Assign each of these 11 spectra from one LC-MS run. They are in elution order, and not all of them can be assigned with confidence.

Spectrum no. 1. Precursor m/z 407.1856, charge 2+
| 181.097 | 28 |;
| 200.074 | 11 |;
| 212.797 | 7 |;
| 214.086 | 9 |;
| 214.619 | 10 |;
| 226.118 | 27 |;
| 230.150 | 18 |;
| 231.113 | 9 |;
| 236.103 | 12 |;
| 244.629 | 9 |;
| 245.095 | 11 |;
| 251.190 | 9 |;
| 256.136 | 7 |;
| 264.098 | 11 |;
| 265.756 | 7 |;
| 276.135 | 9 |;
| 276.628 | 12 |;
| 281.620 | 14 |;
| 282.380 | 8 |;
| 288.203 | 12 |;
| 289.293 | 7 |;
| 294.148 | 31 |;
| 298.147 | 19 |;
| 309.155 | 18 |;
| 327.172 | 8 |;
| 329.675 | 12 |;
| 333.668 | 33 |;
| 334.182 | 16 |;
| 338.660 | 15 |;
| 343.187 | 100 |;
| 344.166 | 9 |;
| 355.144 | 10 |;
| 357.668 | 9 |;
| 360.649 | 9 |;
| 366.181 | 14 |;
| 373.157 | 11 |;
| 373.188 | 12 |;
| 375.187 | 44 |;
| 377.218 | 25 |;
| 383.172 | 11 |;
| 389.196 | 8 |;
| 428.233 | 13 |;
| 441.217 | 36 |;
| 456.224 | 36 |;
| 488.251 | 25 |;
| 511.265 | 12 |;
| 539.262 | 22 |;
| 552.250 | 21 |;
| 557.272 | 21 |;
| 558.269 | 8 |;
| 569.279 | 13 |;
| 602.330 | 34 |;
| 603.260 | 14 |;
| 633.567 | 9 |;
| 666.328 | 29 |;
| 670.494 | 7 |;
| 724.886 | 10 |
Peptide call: unidentified

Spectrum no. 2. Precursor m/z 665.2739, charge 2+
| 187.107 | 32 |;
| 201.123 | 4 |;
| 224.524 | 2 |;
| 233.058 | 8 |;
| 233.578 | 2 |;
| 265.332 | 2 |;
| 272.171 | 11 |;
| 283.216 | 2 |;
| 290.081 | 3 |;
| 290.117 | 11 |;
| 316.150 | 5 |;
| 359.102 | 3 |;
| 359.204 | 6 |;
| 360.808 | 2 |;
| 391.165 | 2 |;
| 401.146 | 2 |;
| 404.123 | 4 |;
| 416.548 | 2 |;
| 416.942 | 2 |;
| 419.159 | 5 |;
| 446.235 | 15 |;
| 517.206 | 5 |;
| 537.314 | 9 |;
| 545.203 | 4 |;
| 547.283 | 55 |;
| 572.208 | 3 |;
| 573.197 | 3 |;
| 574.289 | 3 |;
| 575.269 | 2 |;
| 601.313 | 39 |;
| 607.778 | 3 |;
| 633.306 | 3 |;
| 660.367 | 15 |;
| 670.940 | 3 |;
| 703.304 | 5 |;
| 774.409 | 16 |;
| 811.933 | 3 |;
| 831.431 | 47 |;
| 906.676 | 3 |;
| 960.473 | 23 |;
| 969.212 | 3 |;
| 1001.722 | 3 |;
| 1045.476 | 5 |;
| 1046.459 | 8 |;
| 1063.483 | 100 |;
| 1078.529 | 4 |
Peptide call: no confident match

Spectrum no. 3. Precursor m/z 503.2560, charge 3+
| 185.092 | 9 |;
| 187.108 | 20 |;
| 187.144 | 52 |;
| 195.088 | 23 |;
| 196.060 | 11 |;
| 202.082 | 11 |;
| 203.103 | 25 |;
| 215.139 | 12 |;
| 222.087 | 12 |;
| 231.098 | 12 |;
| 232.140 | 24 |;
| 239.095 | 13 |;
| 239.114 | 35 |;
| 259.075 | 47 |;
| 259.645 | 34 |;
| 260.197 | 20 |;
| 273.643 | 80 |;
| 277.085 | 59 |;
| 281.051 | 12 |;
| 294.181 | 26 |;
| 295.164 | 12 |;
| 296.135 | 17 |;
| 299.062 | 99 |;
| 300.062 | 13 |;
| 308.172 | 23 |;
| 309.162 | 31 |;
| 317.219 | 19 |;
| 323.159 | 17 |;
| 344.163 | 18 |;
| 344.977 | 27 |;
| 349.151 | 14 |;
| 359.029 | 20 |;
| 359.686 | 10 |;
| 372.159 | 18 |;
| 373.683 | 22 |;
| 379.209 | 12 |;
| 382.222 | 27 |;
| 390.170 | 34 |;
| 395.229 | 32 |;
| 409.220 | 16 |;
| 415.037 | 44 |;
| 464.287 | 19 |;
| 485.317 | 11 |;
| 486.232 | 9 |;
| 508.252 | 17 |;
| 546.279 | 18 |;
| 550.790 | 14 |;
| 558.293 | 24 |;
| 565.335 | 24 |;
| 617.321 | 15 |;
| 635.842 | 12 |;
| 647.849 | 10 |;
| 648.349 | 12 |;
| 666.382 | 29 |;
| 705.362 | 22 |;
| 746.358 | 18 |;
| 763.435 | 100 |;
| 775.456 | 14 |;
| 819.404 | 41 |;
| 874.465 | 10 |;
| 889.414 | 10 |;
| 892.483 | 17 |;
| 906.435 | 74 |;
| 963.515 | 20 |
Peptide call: no reliable match
A peptide near this m/z would explain some peaks: THGIHAEPTTFGLK/3 at m/z 503.60, with b2 239.11, y2 260.20, b3 296.14, y3 317.22, b4 409.22, y4 464.29, b5 546.28, y5 565.34, y6 666.38, b7 746.36, y7 763.44, y8 892.48, y9 963.52

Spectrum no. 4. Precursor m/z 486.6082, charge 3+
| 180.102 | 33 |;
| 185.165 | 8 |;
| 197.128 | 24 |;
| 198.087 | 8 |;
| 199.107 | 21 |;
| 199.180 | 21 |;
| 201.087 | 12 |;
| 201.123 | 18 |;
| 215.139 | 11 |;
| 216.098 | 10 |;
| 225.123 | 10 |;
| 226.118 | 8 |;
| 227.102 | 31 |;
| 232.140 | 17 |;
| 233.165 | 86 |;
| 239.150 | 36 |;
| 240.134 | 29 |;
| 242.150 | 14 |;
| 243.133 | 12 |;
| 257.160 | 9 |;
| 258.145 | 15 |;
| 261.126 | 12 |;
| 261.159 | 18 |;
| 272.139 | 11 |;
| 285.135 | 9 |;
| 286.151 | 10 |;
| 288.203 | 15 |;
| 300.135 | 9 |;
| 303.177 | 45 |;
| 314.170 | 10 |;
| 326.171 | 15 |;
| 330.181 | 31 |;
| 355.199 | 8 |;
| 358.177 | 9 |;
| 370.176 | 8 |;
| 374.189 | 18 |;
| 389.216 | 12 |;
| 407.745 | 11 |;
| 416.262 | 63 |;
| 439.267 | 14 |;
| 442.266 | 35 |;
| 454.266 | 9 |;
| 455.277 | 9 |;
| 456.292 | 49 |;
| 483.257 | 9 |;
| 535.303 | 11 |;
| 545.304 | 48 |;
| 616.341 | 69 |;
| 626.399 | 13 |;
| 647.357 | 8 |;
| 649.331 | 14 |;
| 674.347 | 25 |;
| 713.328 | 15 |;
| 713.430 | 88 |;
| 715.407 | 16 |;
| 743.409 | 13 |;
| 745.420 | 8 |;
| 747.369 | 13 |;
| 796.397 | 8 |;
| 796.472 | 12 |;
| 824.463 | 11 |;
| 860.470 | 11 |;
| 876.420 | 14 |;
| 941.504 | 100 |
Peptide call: unassigned

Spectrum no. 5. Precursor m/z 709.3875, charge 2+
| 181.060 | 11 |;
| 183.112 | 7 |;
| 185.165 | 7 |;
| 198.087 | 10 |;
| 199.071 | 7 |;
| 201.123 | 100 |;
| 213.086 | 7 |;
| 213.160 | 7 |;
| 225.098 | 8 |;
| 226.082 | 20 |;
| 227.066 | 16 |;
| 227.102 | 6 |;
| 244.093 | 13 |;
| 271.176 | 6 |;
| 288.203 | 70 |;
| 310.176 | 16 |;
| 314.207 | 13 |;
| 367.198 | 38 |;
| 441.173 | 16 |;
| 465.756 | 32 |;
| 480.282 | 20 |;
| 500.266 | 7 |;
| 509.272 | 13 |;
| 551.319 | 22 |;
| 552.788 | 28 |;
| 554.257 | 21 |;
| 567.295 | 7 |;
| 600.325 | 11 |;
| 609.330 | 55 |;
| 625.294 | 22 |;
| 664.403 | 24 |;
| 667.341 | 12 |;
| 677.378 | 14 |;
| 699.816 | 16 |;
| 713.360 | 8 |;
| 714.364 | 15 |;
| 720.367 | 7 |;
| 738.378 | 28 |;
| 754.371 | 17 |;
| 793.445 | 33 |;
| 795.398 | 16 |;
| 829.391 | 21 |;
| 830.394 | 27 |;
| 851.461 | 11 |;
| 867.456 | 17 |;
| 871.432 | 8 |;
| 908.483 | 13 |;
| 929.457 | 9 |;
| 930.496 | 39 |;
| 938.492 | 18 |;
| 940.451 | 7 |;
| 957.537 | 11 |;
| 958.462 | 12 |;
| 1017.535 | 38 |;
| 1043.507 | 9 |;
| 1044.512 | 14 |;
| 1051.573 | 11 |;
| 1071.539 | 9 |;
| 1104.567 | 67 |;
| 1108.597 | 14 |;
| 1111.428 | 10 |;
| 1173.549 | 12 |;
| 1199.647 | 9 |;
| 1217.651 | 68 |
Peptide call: unknown

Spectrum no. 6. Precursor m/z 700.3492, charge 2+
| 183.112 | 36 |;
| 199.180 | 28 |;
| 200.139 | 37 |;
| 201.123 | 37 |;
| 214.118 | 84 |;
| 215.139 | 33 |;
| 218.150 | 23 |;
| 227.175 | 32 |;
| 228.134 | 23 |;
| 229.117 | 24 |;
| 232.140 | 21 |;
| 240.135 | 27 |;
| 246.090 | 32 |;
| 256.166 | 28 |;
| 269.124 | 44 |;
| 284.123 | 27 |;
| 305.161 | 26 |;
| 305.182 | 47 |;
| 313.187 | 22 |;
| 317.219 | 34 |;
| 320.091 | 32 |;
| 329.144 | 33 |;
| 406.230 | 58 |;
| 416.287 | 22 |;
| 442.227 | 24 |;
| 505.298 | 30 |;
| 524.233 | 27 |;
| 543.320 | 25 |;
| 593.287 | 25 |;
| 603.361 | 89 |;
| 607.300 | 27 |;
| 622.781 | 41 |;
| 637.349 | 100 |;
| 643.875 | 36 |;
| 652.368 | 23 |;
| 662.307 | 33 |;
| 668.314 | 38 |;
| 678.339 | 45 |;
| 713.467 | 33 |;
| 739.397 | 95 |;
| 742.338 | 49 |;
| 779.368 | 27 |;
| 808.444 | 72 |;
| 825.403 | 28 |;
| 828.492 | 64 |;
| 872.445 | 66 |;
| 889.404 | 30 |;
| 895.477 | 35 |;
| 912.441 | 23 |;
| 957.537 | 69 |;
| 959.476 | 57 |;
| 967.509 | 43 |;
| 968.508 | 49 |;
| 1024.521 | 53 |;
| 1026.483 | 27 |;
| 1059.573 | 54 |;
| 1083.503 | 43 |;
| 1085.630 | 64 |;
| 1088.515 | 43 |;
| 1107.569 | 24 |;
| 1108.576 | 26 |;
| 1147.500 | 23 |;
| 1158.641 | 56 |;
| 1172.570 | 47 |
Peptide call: not identified
A peptide near this m/z would explain some peaks: INGM[Oxidation]DISFVTSAK/2 at m/z 699.85, with y2 218.15, b2 228.13, y3 305.18, y4 406.23, y5 505.30, y6 652.37, y7 739.40, y9 967.51

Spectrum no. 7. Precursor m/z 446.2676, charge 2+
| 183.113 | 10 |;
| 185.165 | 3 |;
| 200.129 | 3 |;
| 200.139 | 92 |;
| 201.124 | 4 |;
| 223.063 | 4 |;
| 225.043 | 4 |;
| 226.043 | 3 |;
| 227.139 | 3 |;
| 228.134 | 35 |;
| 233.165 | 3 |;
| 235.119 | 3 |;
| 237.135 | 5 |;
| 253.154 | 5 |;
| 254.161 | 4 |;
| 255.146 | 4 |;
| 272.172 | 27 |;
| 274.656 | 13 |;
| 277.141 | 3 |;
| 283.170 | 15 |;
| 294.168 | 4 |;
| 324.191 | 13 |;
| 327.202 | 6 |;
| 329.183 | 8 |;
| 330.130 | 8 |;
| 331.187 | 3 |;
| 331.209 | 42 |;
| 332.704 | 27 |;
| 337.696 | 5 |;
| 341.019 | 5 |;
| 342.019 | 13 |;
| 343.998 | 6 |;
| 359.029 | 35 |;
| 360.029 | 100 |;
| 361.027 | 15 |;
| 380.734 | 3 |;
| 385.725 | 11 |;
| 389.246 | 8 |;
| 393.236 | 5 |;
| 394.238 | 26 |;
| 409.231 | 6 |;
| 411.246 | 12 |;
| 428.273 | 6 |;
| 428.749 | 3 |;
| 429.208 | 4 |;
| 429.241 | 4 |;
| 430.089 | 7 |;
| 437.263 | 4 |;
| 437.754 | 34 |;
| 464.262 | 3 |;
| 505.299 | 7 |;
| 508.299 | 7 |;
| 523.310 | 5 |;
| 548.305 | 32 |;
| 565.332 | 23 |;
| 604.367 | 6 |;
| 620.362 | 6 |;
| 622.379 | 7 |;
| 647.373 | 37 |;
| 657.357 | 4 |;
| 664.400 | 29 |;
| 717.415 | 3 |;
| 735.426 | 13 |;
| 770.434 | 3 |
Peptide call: not identified

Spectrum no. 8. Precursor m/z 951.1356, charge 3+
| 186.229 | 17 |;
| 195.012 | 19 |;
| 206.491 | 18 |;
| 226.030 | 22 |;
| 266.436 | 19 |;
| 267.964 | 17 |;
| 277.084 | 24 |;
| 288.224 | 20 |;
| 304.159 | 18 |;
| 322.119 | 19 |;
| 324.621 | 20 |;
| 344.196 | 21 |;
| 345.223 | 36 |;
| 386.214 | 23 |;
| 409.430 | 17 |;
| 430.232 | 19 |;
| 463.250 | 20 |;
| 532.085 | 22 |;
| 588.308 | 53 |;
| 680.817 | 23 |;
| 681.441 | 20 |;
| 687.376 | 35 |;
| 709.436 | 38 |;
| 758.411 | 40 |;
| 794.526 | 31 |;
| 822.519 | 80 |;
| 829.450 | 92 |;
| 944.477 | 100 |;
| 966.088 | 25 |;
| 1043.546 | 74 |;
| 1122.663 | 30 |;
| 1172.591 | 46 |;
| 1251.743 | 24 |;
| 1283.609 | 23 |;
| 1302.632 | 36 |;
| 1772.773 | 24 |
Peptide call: no reliable match
A peptide near this m/z would explain some peaks: ATGRPLIISTGM[Oxidation]STM[Oxidation]EEVDAAVNELGR/3 at m/z 950.80, with y3 345.22, b4 386.21, y5 588.31, y6 687.38, b7 709.44, y7 758.41, b8 822.52, y8 829.45, y9 944.48, y10 1043.55, y11 1172.59

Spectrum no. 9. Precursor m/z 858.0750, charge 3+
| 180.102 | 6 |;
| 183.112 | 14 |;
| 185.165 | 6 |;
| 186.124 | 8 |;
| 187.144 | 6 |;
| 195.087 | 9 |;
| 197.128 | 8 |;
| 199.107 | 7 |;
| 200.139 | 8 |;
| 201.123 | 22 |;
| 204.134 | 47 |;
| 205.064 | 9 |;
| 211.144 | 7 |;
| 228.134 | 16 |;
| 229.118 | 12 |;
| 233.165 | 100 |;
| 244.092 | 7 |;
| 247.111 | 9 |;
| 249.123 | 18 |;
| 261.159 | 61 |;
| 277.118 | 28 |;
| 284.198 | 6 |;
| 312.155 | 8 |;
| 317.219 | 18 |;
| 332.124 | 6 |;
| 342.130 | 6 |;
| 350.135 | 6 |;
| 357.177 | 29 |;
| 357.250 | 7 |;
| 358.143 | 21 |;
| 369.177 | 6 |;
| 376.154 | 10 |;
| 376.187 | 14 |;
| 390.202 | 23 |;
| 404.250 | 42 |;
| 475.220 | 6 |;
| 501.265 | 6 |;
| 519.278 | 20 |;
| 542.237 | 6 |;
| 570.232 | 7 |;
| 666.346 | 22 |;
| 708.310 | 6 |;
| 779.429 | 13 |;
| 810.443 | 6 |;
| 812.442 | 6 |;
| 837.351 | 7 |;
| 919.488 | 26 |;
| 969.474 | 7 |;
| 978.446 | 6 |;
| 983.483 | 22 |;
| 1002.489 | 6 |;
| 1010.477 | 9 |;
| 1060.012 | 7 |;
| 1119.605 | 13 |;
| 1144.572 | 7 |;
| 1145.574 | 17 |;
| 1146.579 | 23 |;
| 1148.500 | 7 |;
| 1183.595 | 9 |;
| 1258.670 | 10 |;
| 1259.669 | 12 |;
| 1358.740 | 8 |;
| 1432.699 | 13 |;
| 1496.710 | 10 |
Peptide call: unknown

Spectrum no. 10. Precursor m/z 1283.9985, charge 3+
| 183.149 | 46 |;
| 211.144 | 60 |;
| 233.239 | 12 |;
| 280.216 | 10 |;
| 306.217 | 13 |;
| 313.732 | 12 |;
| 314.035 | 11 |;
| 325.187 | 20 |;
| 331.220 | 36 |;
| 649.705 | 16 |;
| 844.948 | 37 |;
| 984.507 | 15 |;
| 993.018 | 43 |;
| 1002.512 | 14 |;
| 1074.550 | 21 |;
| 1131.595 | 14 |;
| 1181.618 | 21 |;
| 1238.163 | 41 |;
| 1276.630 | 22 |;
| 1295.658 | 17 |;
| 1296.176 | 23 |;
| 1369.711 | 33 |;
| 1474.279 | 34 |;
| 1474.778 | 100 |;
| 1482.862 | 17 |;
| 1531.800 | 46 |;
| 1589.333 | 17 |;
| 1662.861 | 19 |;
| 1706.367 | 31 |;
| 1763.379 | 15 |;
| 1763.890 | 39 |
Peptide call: unassigned

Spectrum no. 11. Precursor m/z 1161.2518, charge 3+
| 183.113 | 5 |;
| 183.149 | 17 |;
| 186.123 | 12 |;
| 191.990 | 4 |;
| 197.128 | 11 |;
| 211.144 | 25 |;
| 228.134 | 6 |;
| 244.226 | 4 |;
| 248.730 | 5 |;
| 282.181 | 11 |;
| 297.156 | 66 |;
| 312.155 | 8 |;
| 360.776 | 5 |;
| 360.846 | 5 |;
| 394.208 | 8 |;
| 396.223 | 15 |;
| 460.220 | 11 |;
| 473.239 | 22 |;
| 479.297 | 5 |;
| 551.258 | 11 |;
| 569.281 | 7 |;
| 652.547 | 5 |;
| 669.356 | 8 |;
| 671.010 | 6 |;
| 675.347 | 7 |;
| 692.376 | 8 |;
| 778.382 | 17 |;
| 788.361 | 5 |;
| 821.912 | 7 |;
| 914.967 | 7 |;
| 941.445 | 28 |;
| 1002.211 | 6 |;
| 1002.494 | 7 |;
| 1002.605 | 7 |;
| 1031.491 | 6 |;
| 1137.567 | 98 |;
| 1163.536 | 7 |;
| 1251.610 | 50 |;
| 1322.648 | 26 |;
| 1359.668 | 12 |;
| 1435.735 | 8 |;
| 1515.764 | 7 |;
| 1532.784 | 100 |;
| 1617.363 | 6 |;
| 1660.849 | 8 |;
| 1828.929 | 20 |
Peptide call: unknown

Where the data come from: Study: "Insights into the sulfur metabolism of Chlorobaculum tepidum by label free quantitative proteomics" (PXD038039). Sampled organism(s): Chlorobaculum tepidum TLS. Lysis in S-TRAP buffer, TCEP/IAA, S-TRAP digestion, C18 desalting; nanoLC (C18, 45 min gradient for globules, 180 min for cells) on Orbitrap Fusion Lumos, DDA, HCD. Experimental condition: material: whole cell lysate; time: 20 hours post incubation. Digested with trypsin. Ions fragmented via HCD.